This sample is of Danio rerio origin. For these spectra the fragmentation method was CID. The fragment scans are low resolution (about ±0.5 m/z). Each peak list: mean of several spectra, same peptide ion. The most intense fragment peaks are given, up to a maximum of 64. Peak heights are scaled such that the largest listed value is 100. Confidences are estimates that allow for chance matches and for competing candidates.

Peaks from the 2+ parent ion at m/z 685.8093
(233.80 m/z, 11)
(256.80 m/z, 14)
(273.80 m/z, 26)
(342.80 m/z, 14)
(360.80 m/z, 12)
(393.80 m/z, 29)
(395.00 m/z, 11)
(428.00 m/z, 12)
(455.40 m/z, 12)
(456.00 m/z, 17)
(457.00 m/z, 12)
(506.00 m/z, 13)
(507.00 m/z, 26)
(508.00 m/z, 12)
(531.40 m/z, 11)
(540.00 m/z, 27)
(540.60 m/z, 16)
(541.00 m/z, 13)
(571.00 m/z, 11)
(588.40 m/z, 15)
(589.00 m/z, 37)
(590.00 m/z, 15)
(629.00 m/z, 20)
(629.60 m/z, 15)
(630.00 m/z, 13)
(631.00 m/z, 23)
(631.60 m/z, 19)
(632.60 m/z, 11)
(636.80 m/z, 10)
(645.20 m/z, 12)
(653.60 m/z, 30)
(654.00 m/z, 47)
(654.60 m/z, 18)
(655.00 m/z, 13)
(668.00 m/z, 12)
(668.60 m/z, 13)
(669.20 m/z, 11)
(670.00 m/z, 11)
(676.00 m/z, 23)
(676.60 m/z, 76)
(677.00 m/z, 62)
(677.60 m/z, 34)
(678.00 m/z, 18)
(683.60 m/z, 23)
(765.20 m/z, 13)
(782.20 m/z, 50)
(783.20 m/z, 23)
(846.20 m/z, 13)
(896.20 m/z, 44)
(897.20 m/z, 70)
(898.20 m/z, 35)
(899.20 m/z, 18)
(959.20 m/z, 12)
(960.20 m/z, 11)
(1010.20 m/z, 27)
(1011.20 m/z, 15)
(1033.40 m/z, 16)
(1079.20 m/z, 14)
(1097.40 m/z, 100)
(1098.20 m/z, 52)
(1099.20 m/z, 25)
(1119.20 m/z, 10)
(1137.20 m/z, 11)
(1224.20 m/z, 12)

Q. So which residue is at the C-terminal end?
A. Lysine (K).

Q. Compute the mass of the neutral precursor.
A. Neutral mass = 2 × (m/z − 1.00728) = 1369.604 Da.

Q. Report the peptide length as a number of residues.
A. A total of 11 residues.

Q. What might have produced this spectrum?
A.
1. LC(cam)SIDQM(ox)LC(cam)SK: high

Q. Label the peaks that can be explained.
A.
233.80: y2+
273.80: b2+
342.80: b3-H2O+
360.80: b3+
393.80: y3+
456.00: b4-H2O+
507.00: y4+
508.00: y4+ M+1
571.00: b5-H2O+
589.00: b5+
590.00: b5+ M+1
629.00: y10++
654.00: y5+
676.60: p-H2O++
782.20: y6+
783.20: y6+ M+1
846.20: b7-H2O+
897.20: y7+
898.20: y7+ M+1
959.20: b8-H2O+
1010.20: y8+
1011.20: y8+ M+1
1079.20: y9-H2O+
1097.40: y9+
1119.20: b9-H2O+
1137.20: b9+
1224.20: b10+

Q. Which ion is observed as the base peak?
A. m/z 1097.40 is labelled y9+, which refers to the last 9 residues (SIDQMLCSK), charge 1+.

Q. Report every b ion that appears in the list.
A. b2, b3, b5, b9 and b10.